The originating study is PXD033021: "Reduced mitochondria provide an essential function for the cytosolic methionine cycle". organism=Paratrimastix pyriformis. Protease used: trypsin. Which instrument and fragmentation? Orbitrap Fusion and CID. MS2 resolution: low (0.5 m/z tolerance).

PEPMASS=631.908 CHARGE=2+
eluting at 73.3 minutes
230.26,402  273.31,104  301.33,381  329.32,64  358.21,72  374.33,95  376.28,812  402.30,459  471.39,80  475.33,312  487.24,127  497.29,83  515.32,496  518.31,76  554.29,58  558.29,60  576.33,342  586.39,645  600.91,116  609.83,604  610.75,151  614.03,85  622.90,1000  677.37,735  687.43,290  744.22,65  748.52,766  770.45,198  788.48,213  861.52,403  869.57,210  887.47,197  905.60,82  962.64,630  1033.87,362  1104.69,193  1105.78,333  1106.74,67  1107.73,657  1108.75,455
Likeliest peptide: [TMT6plex]-ATLATTVK[TMT6plex]
Certainty: 99%
Chemical formula: C51[13C]8H105N11[15N]2O16 | Theoretical neutral mass: 1261.8011 Da | Neutral mass: 1261.801 Da | Residues the ladder does not order: none
Annotated peaks:
230.26,402 [?]  273.31,104 [a1]  301.33,381 [b1]  329.32,64 [?]  358.21,72 [y1-18]  374.33,95 [a2]  376.28,812 [y1]  402.30,459 [b2]  471.39,80 [?]  475.33,312 [y2]  487.24,127 [a3]  497.29,83 [b3-18]  515.32,496 [b3]  518.31,76 [?]  554.29,58 [?]  558.29,60 [?]  576.33,342 [y3]  586.39,645 [b4]  600.91,116 [?]  609.83,604 [?]  610.75,151 [?]  614.03,85 [?]  622.90,1000 [precursor-18^2]  677.37,735 [y4]  687.43,290 [b5]  744.22,65 [?]  748.52,766 [y5]  770.45,198 [b6-18]  788.48,213 [b6]  861.52,403 [y6]  869.57,210 [b7-18]  887.47,197 [b7]  905.60,82 [?]  962.64,630 [y7]  1033.87,362 [?]  1104.69,193 [?]  1105.78,333 [?]  1106.74,67 [?]  1107.73,657 [?]  1108.75,455 [?]